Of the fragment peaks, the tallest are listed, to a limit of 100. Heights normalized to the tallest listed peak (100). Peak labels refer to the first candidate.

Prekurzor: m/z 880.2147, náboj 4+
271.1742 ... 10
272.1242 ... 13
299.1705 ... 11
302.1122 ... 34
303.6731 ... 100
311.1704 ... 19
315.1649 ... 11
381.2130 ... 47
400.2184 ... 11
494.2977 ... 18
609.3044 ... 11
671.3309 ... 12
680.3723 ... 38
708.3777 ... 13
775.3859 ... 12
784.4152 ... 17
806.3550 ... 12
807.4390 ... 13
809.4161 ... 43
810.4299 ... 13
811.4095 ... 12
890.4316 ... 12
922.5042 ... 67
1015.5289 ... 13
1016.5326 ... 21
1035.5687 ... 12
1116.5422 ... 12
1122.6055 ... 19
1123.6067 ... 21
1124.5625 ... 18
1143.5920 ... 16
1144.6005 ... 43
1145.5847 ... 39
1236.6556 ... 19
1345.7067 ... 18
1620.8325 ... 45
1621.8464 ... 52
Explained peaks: 381.2130 (y3) | 494.2977 (y4) | 680.3723 (y5) | 809.4161 (y6) | 922.5042 (y7) | 1035.5687 (y8) | 1122.6055 (y9) | 1236.6556 (y10) | 1620.8325 (y14) | 400.2184 (b4) | 671.3309 (b7) | 784.4152 (b8) | 1124.5625 (b31³⁺) | 311.1704 (b3-H2O) | 272.1242 (internal DGV) | 315.1649 (internal SLN) | 1123.6067 (y9 isotope) | 1621.8464 (y14 isotope)
Leading candidate: ISQADGVIIATPEHNHTIPSSLNSLLEWLSFK (confidence 0.90)
Mods: none; Elemental formula: C159H249N41O49; Precursor mass error: +1.3 ppm; Intensity explained: 54%; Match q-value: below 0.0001; Stretches of unproven order: I1-A4, D5-V7, I9-I18, P19-L22, S30-F31

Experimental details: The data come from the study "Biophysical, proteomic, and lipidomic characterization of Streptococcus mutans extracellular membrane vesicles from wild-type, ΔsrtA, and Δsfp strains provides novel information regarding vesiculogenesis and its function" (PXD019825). The origin of the sample is Streptococcus mutans serotype C. Proteins were proteolysed with trypsin. Note that the instrument was Q Exactive HF.